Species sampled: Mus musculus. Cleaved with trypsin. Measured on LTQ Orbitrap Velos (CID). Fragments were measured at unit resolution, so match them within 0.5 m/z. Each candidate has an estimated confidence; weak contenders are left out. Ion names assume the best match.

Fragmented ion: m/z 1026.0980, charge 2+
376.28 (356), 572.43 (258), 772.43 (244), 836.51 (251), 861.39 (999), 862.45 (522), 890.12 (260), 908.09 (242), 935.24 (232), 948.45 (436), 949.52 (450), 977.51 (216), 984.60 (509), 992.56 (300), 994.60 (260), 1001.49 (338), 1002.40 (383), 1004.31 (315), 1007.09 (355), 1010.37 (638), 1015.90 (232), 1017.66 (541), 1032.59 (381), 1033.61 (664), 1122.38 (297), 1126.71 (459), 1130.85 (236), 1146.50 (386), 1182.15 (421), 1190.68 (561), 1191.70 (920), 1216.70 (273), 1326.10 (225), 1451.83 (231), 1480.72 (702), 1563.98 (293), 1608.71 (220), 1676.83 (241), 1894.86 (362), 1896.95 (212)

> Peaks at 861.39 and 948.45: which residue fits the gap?
Difference 87.06, in line with serine (S) (residue mass 87.03).

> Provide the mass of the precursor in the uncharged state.
2050.181 Da. Working: subtract the proton mass 1.00728 from the m/z, then multiply by 2.

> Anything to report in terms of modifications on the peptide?
Yes, report a TMT 6/10/11-plex tag on the N-terminus and a TMT 6/10/11-plex tag on K15.

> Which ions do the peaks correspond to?
y_1 at 376.28 | b_3 at 572.43 | y_5 at 836.51 | b_6 at 861.39 | b_6 M+1 at 862.45 | b_7 at 948.45 | b_8-18 at 1001.49 | b_8-17 at 1002.40 | y_7 at 1032.59 | y_9 at 1190.68

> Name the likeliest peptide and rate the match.
[+229.1629]-TLQSSDSAPVSFLLK[+229.1629] (99%)

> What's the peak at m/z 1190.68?
That's y_9 at m/z 1190.68, in other words the last 9 residues (SAPVSFLLK), charge 1+.

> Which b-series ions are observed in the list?
b3, b6 and b7.

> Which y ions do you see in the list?
y1, y5, y7 and y9.

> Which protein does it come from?
Dimethylaniline monooxygenase [N-oxide-forming] 2 (Fmo2, Q8K2I3), residues 503 to 517.